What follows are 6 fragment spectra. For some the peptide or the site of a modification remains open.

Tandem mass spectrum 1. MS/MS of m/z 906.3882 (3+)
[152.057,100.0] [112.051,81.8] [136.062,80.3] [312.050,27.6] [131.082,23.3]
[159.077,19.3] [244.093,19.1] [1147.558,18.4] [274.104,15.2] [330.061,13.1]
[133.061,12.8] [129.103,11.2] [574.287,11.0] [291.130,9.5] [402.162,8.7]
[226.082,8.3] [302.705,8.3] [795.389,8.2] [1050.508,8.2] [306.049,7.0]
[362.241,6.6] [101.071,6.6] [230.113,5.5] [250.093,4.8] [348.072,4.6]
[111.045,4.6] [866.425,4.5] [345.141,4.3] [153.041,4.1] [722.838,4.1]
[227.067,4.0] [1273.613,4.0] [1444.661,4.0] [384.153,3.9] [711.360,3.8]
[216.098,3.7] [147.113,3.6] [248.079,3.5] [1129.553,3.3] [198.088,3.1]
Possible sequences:
  SADQSTAGDTQIGNGS[+79.9663]PPSAGSSSDSKK	0.90
Interpreted peaks: 131.082: a2 | 159.077: b2 | 244.093: int(AGD) | 1147.558: y12 | 274.104: b3 | 129.103: y1-H2O | 574.287: y12^2 | 402.162: b4 | 795.389: y8 | 1050.508: y11 | 362.241: y3 | 101.071: immonium Q | 230.113: int(TAG) | 866.425: y9 | 345.141: int(DTQ) | 722.838: y16-H3PO4^2 | 1273.613: y14-H3PO4 | 1444.661: y16-H3PO4 | 384.153: b4-H2O | 216.098: int(SAG) | 147.113: y1 | 1129.553: y12-H2O | 198.088: int(SAG-H2O)

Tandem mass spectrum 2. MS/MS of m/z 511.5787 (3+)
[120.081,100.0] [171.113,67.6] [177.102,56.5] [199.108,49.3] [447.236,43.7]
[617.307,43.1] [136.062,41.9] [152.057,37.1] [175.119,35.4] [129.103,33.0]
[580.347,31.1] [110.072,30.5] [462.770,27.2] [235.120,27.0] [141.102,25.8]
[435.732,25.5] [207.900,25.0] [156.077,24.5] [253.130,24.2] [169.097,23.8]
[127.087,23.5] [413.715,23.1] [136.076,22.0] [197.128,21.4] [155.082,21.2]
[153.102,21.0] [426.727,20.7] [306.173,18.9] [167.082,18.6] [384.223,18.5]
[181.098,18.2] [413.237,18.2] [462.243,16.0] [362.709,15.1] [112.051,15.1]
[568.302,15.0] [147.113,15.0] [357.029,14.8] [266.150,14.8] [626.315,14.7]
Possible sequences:
  TTPILT[+79.9663]PT[+79.9663]PIYR	0.60
  TT[+79.9663]PILT[+79.9663]PTPIYR	0.10
  TTPILT[+79.9663]PTPIY[+79.9663]R	0.05
Interpreted peaks for the first candidate: 175.119: y1 | 136.076: immonium Y | 413.237: b4 | 568.302: y9-H3PO4^2 | 266.150: y4-NH3^2

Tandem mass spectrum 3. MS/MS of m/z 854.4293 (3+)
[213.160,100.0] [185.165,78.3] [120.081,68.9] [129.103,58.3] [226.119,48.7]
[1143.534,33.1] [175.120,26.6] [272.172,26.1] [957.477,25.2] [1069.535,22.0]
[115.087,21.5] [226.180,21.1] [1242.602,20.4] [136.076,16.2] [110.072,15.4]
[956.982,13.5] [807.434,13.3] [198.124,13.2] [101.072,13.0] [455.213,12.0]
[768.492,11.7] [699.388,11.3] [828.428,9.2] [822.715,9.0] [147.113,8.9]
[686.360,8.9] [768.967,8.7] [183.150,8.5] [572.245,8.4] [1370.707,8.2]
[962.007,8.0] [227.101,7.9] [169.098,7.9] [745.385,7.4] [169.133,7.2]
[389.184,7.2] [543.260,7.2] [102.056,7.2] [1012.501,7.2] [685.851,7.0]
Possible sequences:
  VLIPQYGGS[+79.9663]PVKVGEEEYTLFR	0.90
Interpreted peaks: 213.160: b2 | 185.165: a2 | 120.081: immonium F | 226.119: int(PQ) | 1143.534: y9 | 175.120: y1 | 957.477: y7 | 1069.535: y19-H3PO4^2 | 1242.602: y10 | 136.076: immonium Y | 956.982: y17-H3PO4^2 | 198.124: int(PQ-CO) | 101.072: immonium Q | 699.388: y5 | 828.428: y6 | 1370.707: y11 | 389.184: int(PQY) | 102.056: immonium E | 685.851: y11^2

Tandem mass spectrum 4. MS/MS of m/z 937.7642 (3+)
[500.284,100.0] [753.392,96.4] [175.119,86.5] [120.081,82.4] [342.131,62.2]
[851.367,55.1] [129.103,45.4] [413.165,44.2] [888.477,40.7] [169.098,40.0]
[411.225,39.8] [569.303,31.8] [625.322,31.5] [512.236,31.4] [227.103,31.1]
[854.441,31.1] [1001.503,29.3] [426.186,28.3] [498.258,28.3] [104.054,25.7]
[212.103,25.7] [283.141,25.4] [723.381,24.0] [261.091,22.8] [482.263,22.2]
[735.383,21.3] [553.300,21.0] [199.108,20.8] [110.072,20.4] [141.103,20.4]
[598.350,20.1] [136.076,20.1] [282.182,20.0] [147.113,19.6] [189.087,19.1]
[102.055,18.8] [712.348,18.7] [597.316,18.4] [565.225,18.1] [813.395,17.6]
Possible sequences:
  STPEDAVLSPALEAAMEFTPSS[+79.9663]PVER	0.85
Interpreted peaks: 500.284: y4 | 753.392: y7-H3PO4 | 175.119: y1 | 120.081: immonium F | 342.131: int(PED) | 851.367: y7 | 413.165: int(PEDA) | 169.098: int(PA) | 411.225: int(PALE) | 569.303: y5-H3PO4 | 625.322: int(PEDAVL) | 512.236: int(PEDAV) | 227.103: int(PE) | 854.441: y8-H3PO4 | 1001.503: y9-H3PO4 | 426.186: y7^2 | 104.054: immonium M | 261.091: int(ME) | 482.263: int(PALEA) | 553.300: int(PALEAA) | 199.108: int(TP) | 141.103: int(PA-CO) | 282.182: int(PAL) | 189.087: b2 | 102.055: immonium E | 813.395: b8

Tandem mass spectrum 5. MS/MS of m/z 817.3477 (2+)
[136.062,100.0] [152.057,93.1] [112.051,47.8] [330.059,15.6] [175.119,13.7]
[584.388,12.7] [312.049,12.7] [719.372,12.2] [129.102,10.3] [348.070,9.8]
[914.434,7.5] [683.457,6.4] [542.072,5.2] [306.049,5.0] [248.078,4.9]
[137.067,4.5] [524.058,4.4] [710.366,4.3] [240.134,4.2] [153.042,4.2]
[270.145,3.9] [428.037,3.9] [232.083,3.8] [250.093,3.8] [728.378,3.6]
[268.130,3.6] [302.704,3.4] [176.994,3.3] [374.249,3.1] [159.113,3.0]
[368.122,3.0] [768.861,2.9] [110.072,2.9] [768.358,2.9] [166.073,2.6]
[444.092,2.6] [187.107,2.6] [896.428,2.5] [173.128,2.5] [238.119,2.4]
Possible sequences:
  KEES[+79.9663]DS[+79.9663]DVPIAKR	0.90
Interpreted peaks: 175.119: y1 | 584.388: y5 | 683.457: y6 | 240.134: b2-H2O | 374.249: y3 | 768.861: precursor-H3PO4^2+i | 768.358: precursor-H3PO4^2

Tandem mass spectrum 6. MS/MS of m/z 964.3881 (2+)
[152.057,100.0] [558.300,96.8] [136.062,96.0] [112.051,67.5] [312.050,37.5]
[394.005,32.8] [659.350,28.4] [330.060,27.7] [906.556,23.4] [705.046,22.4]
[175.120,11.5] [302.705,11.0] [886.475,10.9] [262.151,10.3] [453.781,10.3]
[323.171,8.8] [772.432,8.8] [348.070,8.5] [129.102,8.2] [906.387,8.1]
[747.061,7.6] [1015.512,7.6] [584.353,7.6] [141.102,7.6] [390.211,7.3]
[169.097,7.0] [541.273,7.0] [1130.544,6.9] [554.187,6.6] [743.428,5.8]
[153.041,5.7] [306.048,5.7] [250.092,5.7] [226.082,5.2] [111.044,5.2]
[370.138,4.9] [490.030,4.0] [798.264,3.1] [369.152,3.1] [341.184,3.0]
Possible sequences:
  QGSNS[+79.9663]DEDENLTPAQSR	0.90
  QGS[+79.9663]NSDEDENLTPAQSR	0.05
Interpreted peaks for the first candidate: 558.300: y5 | 659.350: y6 | 175.120: y1 | 886.475: y8 | 262.151: y2 | 772.432: y7 | 1015.512: y9 | 390.211: y3 | 541.273: y5-NH3 | 1130.544: y10 | 370.138: b4-NH3 | 369.152: b4-H2O

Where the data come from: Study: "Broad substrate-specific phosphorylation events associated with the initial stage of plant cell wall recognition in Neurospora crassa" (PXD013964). organism=Neurospora crassa. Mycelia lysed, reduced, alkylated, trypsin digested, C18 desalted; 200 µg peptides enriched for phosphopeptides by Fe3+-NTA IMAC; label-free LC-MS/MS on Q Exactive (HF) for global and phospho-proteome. Proteolytic enzyme: trypsin.